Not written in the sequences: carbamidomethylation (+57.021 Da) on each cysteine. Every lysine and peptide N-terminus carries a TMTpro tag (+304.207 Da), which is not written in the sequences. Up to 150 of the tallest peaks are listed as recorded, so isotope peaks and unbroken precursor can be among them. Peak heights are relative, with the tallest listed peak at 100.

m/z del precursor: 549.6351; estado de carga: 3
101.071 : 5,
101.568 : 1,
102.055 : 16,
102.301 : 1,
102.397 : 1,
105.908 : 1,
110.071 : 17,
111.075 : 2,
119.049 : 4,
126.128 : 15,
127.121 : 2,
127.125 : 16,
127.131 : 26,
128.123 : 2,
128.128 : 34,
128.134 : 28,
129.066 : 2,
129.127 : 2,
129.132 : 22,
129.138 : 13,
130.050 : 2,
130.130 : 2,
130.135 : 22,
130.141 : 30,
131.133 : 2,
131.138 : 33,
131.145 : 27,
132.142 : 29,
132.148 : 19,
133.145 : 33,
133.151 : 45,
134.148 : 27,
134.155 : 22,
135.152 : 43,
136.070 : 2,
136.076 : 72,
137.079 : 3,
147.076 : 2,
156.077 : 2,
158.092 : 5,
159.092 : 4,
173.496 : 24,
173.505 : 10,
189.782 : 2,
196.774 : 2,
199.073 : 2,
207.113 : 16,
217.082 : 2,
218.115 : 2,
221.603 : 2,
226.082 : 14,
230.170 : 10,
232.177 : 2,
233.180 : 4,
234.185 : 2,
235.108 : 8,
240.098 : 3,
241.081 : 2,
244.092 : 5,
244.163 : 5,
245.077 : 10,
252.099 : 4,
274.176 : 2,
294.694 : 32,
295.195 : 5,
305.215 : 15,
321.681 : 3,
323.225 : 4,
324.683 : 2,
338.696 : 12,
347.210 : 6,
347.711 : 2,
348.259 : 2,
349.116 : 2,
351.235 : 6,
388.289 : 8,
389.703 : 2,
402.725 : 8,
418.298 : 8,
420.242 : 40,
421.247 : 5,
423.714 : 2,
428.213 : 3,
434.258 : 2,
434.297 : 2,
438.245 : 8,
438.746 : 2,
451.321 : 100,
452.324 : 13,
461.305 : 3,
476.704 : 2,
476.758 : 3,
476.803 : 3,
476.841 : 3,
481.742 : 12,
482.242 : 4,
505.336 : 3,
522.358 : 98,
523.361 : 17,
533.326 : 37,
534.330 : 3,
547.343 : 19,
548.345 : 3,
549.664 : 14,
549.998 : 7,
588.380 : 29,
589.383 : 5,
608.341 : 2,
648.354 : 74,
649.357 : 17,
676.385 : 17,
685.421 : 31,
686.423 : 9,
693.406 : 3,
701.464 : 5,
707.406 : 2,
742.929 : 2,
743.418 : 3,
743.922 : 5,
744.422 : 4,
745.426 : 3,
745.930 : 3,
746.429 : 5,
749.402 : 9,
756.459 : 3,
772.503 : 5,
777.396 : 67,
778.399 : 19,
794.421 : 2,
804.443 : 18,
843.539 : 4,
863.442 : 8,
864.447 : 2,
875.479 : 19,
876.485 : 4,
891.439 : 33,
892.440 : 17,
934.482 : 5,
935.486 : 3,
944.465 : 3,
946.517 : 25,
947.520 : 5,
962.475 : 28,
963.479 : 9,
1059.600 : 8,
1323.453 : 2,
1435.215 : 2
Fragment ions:
451.321,y1
522.358,y2
648.354,b3
136.076,imm(Y)
777.396,b4
133.151,tag reporter
135.152,tag reporter
420.242,b1
533.326,b2
128.128,tag reporter
133.145,tag reporter
891.439,b5
131.138,tag reporter
685.421,y3
130.141,tag reporter
132.142,tag reporter
128.134,tag reporter
962.475,b6
134.148,tag reporter
131.145,tag reporter
127.131,tag reporter
129.132,tag reporter
134.155,tag reporter
130.135,tag reporter
132.148,tag reporter
778.399,b4 13C
649.357,b3 13C
892.440,b5 13C
523.361,y2 13C
102.055,imm(E)
207.113,internal AY-CO
127.125,tag reporter
126.128,tag reporter
305.215,tag ion
226.082,internal EN-H2O
129.138,tag reporter
452.324,y1 13C
245.077,internal DE
749.402,a4
963.479,b6 13C
686.423,y3 13C
863.442,a5
235.108,internal AY
244.092,internal EN
934.482,a6
421.247,b1 13C
935.486,a6 13C
137.079,imm(Y) 13C
505.336,a2
534.330,b2 13C
944.465,b6-H2O
756.459,y4
131.133,tag reporter
217.082,internal DE-CO
434.297,y1-NH3
864.447,a5 13C
129.127,tag reporter
130.130,tag reporter
128.123,tag reporter
127.121,tag reporter
Potential peptides:
1. DIDENAYAK (99%)
Calculated monoisotopic mass: 1645.8808 Da; Error: +1.6 ppm; Precursor neutral mass: 1645.883 Da; Residues the ladder does not order: none
Likely co-fragmented peptide: LEEQAALHK [z=3] - b2 547.343, y2 588.380, b3 676.385, y3 701.464, y4 772.503, b4 804.443, y5 843.539, b5 875.479, b6 946.517, b7 1059.600

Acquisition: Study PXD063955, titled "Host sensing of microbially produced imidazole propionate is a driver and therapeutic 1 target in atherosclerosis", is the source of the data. The sample derives from Mus musculus. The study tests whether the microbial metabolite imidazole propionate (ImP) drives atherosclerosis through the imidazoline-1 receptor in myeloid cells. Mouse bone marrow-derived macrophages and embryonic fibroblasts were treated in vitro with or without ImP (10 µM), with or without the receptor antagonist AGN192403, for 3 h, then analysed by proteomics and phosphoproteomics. The protein sample was treated with trypsin for digestion. Run on Orbitrap Fusion, fragmented with HCD.